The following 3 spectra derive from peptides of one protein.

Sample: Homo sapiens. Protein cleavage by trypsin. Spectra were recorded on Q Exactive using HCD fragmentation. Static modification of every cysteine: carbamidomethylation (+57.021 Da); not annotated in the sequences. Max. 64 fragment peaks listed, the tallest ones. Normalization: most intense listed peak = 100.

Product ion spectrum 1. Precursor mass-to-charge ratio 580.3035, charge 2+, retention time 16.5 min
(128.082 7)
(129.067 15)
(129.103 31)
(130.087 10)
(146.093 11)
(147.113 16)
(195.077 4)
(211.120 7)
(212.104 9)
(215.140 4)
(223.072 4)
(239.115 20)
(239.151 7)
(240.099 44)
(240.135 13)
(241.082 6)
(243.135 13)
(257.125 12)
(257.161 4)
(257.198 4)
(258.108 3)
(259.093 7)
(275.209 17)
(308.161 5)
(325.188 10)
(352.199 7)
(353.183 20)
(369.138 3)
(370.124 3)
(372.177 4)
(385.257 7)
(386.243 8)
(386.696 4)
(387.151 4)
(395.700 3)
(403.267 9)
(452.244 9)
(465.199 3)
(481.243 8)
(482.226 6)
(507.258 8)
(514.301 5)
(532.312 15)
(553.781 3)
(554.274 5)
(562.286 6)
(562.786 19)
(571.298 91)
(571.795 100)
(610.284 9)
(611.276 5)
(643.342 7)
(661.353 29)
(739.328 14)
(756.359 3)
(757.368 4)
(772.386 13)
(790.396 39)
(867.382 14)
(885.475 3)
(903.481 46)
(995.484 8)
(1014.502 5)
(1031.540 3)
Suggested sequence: QQLEEEQKK (0.99)
Peak labels:
129.103: y1-H2O
130.087: y1-NH3
147.113: y1
215.140: internal LE-CO
239.115: b2-H2O
240.099: b2-NH3
241.082: internal EE-H2O
243.135: internal LE
257.125: b2
257.161: internal QK
257.198: y2-H2O
258.108: internal EQ
259.093: internal EE
275.209: y2
352.199: b3-H2O
353.183: b3-NH3
372.177: internal LEE
385.257: y3-H2O
386.243: y3-NH3
386.696: y6-H2O++
387.151: internal EEQ
395.700: y6++
403.267: y3
452.244: y7++
481.243: b4-H2O
482.226: b4-NH3
514.301: y4-H2O
532.312: y4
571.298: prec-H2O++
571.795: prec-NH3++
610.284: b5-H2O
643.342: y5-H2O
661.353: y5
739.328: b6-H2O
772.386: y6-H2O
790.396: y6
867.382: b7-H2O
885.475: y7-H2O
903.481: y7
995.484: b8-H2O
1031.540: y8

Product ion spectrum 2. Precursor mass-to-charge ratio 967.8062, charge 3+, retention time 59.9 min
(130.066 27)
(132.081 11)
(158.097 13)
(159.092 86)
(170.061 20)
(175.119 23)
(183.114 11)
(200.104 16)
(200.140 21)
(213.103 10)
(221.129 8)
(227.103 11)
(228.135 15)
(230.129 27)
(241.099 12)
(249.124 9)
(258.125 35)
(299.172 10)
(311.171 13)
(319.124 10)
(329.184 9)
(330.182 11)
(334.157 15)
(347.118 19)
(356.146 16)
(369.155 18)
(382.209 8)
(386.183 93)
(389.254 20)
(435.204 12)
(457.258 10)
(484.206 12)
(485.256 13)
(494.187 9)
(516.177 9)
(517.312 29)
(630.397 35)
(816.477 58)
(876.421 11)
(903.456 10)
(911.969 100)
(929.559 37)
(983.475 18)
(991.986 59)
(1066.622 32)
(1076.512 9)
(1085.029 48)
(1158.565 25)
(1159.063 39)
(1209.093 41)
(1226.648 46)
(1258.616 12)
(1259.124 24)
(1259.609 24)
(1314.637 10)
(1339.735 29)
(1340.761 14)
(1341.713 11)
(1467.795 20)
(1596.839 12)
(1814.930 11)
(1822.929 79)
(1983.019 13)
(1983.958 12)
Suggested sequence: WAQVTFWCPEEQLCHLWLQTLR (0.99)
Peak labels:
159.092: imm W
175.119: y1
200.104: internal AQ
200.140: internal QV-CO
221.129: internal TF-CO
227.103: internal PE
228.135: internal QV
230.129: a2
249.124: internal TF
258.125: b2
299.172: internal AQV
311.171: internal QVT-H2O
319.124: internal WC-CO
329.184: internal QVT
334.157: internal FW
347.118: internal WC
356.146: internal PEE
369.155: b3-NH3
386.183: b3
389.254: y3
435.204: internal TFW
457.258: a4
484.206: internal PEEQ
485.256: b4
494.187: internal FWC
516.177: internal CPEE
517.312: y4
630.397: y5
816.477: y6
903.456: y14-NH3++
911.969: y14++
929.559: y7
983.475: y15-NH3++
991.986: y15++
1066.622: y8
1076.512: y16-NH3++
1085.029: y16++
1158.565: y17++
1159.063: y17++ M+1
1209.093: y18++
1226.648: y9
1258.616: y19++
1259.124: y19++ M+1
1339.735: y10
1467.795: y11
1596.839: y12
1822.929: y14

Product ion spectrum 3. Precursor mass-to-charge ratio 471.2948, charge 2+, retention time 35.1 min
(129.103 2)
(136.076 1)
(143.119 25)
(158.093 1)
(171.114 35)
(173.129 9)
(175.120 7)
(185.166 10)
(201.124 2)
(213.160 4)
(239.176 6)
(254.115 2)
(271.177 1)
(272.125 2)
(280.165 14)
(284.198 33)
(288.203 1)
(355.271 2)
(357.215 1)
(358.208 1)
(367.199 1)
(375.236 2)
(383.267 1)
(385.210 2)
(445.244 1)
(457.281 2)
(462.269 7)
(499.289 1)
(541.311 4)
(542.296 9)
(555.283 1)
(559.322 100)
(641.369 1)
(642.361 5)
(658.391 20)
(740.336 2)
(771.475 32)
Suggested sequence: AVLVPSSLR (0.99)
Peak labels:
143.119: a2
158.093: y1-NH3
171.114: b2
173.129: internal SL-CO
175.120: y1
185.166: internal VL-CO
201.124: internal SL
213.160: internal VL
254.115: internal PSS-H2O
271.177: y2-NH3
272.125: internal PSS
280.165: y5++
284.198: b3
288.203: y2
355.271: a4
358.208: y3-NH3
375.236: y3
383.267: b4
385.210: internal PSSL
445.244: y4-NH3
462.269: y4
541.311: y5-H2O
542.296: y5-NH3
559.322: y5
641.369: y6-NH3
658.391: y6
771.475: y7

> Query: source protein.
Ceramide kinase (CERK, Q8TCT0).

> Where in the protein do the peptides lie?
WAQVTFWCPEEQLCHLWLQTLR (99-120), AVLVPSSLR (224-232), QQLEEEQKK (359-367).

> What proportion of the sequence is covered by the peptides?
The peptides include 40 of the 537 residues of the protein (7%).